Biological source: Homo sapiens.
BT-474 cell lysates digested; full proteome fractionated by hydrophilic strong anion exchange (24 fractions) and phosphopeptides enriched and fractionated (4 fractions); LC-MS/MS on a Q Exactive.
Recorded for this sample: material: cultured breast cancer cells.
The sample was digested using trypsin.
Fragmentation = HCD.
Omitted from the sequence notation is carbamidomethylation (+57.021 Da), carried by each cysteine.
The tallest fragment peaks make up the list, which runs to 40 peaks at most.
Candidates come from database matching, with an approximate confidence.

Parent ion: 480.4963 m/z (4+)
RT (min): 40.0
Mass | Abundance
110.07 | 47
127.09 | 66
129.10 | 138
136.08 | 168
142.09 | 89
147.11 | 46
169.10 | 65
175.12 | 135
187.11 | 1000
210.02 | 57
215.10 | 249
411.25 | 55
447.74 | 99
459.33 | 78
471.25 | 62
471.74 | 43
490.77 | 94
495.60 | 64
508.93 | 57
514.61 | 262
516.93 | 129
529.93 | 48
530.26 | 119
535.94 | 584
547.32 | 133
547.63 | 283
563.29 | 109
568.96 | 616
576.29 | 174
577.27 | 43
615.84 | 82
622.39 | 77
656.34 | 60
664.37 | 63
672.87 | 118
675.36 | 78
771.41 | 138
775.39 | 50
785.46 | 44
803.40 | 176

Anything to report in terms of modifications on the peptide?
Yes, the peptide is modified: oxidation on M6.

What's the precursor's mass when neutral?
1917.956 Da, which is the difference m/z − 1.00728 multiplied by 4.

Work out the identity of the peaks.
y1 +R at 175.12, y3 +VH at 411.25, y8^2 at 490.77, y9^2 +L at 547.32, y10^2 +H at 615.84, y11^2 +N at 672.87, y13^3 +GM(ox) at 516.93, y14^2 +G at 803.40, y14^3 at 535.94, y15^3 +V at 568.96, b2 +DV at 215.10, y14-CH4SO^2 at 771.41, a2 at 187.11, imm. H at 110.07

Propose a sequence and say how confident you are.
{"DVVGGM(ox)NHLRENGIVHR": "firm"}

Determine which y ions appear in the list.
y1, y3, y8, y9, y10, y11, y13, y14 and y15.